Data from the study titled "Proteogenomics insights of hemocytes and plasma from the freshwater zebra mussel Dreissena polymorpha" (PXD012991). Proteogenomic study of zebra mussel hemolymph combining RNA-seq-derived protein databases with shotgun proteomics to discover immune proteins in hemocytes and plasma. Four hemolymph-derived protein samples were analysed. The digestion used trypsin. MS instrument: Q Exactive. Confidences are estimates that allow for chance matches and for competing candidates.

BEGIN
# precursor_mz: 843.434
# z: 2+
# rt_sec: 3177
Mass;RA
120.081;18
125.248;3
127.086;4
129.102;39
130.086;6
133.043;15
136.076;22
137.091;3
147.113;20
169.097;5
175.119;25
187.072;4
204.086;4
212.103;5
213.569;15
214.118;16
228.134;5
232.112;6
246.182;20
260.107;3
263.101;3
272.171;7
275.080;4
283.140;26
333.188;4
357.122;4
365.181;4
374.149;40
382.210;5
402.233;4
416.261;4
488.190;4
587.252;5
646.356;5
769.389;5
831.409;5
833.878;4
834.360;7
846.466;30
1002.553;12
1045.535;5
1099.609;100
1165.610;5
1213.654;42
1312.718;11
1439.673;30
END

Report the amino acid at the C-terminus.
Arginine, symbol R.

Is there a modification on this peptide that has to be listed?
Yes - carbamidomethylation on C3.

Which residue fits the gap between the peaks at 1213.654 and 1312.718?
A difference of 99.064 is observed; it matches valine (V), residue mass 99.068.

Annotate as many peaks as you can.
175.12 = y1+ +R; 416.26 = y3+ +LQ; 646.36 = y5+ +TE; 846.47 = y7+ +TV; 1002.55 = y9+ +GV; 1099.61 = y10+ +P; 1213.65 = y11+ +N; 1312.72 = y12+ +V; 214.12 = b2+ +VN; 374.15 = b3+ +C[Carbamidomethyl]; 357.12 = b3-NH3+; 212.10 = NP internal; 232.11 = C[Carbamidomethyl]V-CO internal; 260.11 = C[Carbamidomethyl]V internal; 275.08 = NC[Carbamidomethyl] internal; 488.19 = NC[Carbamidomethyl]VN internal; 133.04 = imm(C(cam))

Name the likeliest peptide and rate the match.
#1 VNC[Carbamidomethyl]VNPGVTVTELQR - 0.99

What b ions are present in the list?
b2 and b3.

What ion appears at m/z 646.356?
At m/z 646.356: y5+, corresponding to the last 5 residues (TELQR), charge 1+.